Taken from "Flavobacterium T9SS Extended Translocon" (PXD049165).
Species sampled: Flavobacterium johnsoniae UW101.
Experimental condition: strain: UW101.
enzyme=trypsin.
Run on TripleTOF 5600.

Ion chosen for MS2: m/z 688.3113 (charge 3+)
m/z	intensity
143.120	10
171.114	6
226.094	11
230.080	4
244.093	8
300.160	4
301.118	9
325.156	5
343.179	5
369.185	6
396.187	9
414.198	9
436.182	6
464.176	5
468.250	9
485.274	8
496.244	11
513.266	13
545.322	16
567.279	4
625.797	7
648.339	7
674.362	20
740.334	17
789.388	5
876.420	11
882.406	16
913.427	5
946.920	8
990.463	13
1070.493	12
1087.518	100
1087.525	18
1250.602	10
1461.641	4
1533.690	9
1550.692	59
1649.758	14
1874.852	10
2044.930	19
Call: GLENVADNYPNSDEGKNAR
ID confidence: near certain
Also possible: none close
Formula: C84H131N27O34 | Monoisotopic mass: 2061.9352 Da | Precursor error: -11.2 ppm | Cleavages seen: 12 of 18 | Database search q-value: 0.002 | Protein: SprE (sprE, A1E5T9) | Protein positions: 726-744 | Organism: Flavobacterium johnsoniae | Measured neutral mass: 2061.912 Da
Peak annotations:
- a2, 143.120
- b2, 171.114
- int(DN), 230.080
- int(EN), 244.093
- b3, 300.160
- int(ADN), 301.118
- y3-NH3, 343.179
- b4-H2O, 396.187
- b4, 414.198
- int(ADNY), 464.176
- a5, 485.274
- b5-NH3, 496.244
- b5, 513.266
- y5, 545.322
- b6-NH3, 567.279
- y11 2+, 625.797
- y6, 674.362
- y13 2+, 740.334
- y7, 789.388
- y8, 876.420
- y16 2+, 882.406
- y17 2+, 946.920
- y9, 990.463
- y10-NH3, 1070.493
- y10, 1087.518
- y11, 1250.602
- y13-H2O, 1461.641
- y14-NH3, 1533.690
- y14, 1550.692
- y15, 1649.758
- y17-H2O, 1874.852